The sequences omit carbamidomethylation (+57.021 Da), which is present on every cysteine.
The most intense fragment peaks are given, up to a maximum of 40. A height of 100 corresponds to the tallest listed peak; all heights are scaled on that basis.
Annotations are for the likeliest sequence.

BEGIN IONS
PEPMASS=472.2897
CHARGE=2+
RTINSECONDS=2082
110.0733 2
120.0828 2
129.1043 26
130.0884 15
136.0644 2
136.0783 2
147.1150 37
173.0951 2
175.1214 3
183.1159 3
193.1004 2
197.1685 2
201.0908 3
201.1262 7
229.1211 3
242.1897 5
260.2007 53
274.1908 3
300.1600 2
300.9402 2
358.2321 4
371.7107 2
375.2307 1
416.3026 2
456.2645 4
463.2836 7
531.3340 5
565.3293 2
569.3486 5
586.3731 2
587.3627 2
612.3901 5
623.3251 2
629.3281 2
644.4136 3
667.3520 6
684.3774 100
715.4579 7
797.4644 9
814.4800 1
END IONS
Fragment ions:
mz,ion
147.1150,y1 +K
260.2007,y2 +I
375.2307,y3 +D
456.2645,b4
569.3486,b5 +L
684.3774,b6 +D
797.4644,b7 +I
129.1043,y1-H2O
130.0884,y1-NH3
242.1897,y2-H2O
667.3520,b6-NH3
463.2836,precursor-H2O++
201.1262,int. EV-CO
229.1211,int. EV
300.1600,int. EVA
Candidate: REVALDIK (99%)
Calculated monoisotopic mass: 942.5498 Da | Intensity explained: 82% | Bonds covered: 4 of 7 | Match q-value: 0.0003 | Stretches of unproven order: R1-A4

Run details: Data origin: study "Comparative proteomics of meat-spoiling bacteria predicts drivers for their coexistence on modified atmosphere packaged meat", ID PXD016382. The sample: material: bacterial cells; medium: meat simulation medium; time: exponential growth phase. Proteins were subjected to digestion with trypsin. The measurements used Q Exactive HF-X as the mass spectrometer and HCD for fragmentation.